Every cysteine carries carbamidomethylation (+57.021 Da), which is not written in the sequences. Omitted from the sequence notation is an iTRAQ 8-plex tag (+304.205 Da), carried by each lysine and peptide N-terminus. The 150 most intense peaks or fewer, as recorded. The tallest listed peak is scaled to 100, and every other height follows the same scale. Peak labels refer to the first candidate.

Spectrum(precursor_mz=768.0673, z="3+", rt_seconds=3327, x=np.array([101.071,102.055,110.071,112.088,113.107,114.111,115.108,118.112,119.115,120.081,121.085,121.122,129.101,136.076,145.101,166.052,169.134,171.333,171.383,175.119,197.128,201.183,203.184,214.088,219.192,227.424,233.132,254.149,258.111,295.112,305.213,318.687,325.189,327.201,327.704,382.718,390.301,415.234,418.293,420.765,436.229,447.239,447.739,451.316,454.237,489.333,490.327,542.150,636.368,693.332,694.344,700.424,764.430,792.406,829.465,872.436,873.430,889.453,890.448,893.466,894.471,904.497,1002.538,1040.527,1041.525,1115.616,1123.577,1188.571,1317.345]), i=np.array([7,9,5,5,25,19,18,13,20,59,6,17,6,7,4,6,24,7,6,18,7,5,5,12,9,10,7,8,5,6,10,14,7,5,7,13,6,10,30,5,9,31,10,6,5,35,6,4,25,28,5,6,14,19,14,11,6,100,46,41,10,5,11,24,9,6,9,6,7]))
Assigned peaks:
  175.119 y1
  436.229 y3
  693.332 y6
  792.406 y7
  889.453 y8
  1002.538 y9
  1115.616 y10
  418.293 b1
  489.333 b2
  636.368 b3
  764.430 b4
  893.466 b5
  1040.527 b6
  872.436 y8-NH3
  700.424 b4-CH4SO
  829.465 b5-CH4SO
  1123.577 b7-CH4SO
  390.301 a1
  169.134 internal PV-CO
  197.128 internal PV
  254.149 internal PVG
  295.112 internal FM[Oxidation]
  325.189 internal PVGA
  101.071 immonium Q
  102.055 immonium E
  112.088 immonium R-NH3
  305.213 cleaved tag
  113.107 tag reporter
  114.111 tag reporter
  115.108 tag reporter
  118.112 tag reporter
  119.115 tag reporter
  121.122 tag reporter
  894.471 b5 iso1
  1041.525 b6 iso1
Proposed sequence: LAM[Oxidation]QEFM[Oxidation]ILPVGAENFR (99%)
Modifications: oxidation on M3 and oxidation on M7
Molecular formula: C96[13C]7H164N25[15N]O29S2
Mass error: -0.1 ppm
Matched intensity: 64%
Bonds covered: 13 of 16
Precursor neutral mass: 2301.180 Da

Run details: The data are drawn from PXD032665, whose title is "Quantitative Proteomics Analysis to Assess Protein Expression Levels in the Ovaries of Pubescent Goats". Source species: Capra hircus. Recorded for this sample: strain: Anhui white goat; material: ovary; itraq mix: prepubertal and pubertal ovaries. Digestion of the proteins employed trypsin. Instrument of acquisition: Q Exactive HF.